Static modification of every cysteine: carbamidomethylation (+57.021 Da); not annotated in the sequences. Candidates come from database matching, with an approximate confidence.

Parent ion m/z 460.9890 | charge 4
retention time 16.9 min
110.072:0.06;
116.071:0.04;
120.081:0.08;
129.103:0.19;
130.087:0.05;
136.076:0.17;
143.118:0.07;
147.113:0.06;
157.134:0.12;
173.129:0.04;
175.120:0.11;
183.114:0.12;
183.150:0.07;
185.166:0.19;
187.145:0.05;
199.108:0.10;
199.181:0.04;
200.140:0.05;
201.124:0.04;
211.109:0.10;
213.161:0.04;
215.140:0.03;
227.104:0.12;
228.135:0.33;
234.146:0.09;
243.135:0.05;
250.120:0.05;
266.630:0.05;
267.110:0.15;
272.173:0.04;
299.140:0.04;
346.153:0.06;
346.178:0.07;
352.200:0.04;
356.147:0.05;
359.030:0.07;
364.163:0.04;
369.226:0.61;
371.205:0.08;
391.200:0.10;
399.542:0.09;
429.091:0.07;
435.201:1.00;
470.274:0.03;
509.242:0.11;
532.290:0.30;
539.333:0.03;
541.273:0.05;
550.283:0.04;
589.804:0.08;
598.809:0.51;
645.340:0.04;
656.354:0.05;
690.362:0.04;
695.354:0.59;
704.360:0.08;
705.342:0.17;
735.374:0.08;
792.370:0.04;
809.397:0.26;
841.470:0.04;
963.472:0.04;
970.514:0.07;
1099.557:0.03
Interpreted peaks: [(147.11, "y1"), (234.15, "y2"), (371.21, "y3"), (470.27, "y4"), (656.35, "y5"), (841.47, "y7"), (970.51, "y8"), (1099.56, "y9"), (550.28, "y9²⁺"), (598.81, "y10²⁺"), (399.54, "y10³⁺"), (267.11, "b2"), (364.16, "b3"), (435.20, "b4"), (266.63, "b5²⁺"), (645.34, "b6"), (129.10, "y1-H2O"), (130.09, "y1-NH3"), (541.27, "y9-H2O²⁺"), (589.80, "y10-H2O²⁺"), (346.15, "b3-H2O"), (199.11, "internal EP-CO"), (227.10, "internal EP"), (356.15, "internal PEE"), (110.07, "Imm-H")]
Interpretation: HEPAPIPEEGKWVHSK - 0.99
Error: +0.1 ppm; Intensity explained: 41%; Bonds covered: 13 of 15; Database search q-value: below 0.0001
Further peaks fit a co-eluting peptide: INYYPPR, charge 2, m/z 461.74; its peaks: y1 175.12, b2 228.14, y2 272.17, y3 369.23, b3 391.20, y4 532.29, y5 695.35, y6 809.40

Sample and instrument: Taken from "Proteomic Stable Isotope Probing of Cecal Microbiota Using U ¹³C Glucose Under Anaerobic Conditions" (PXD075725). Sample conditions: organism: mouse cecal microbiota; treatment: 100% U-13C glucose labelling; medium: deoxygenated M9 medium with 0.3 g/L sodium thioglycolate; setting: anaerobic incubation. Proteolysis was carried out with trypsin. Acquired on Orbitrap Fusion Lumos with HCD.